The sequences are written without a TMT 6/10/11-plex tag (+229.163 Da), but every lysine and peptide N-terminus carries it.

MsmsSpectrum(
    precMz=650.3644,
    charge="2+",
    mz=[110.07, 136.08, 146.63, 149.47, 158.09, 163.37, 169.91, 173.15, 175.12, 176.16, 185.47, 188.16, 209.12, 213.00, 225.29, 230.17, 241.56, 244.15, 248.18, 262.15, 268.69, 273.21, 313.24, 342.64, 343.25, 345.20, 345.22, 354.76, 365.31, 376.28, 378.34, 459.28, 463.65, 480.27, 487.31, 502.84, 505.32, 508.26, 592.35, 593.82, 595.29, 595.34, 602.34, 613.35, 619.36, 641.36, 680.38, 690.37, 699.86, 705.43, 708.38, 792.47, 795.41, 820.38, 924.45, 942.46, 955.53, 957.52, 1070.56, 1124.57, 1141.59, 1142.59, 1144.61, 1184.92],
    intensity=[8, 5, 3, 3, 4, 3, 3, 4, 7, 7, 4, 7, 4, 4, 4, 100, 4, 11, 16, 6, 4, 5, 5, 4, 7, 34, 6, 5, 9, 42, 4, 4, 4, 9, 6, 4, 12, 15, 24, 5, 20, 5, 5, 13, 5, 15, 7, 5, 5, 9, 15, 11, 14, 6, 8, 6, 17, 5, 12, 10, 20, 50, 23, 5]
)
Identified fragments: intact tag at 230.17 | y1 at 376.28 | b1 at 345.20 | y3 at 592.35 | b3 at 595.29 | y6 at 955.53 | b4 at 708.38 | b2 at 508.26 | precursor-H2O^2+ at 641.36 | b5 at 795.41 | y2 at 505.32 | y5 at 792.47 | a2 at 480.27 | y4 at 705.43 | b6 at 924.45 | a4 at 680.38 | y2-H2O at 487.31 | b4-H2O at 690.37 | Imm-Y at 136.08
Best candidate: DYSLSEK 0.99
Modified residues: only the fixed ones | Error: +1.4 ppm | Backbone bonds with an ion: 6 of 6 | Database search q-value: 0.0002 | Neutral mass: 1298.714 Da | Stretches of unproven order: none

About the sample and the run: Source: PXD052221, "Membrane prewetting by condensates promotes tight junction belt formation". The biological material was derived from Canis lupus familiaris. Sample conditions: strain: MDCK-II. The digest was prepared with trypsin. Analysis was carried out on Orbitrap Fusion Lumos.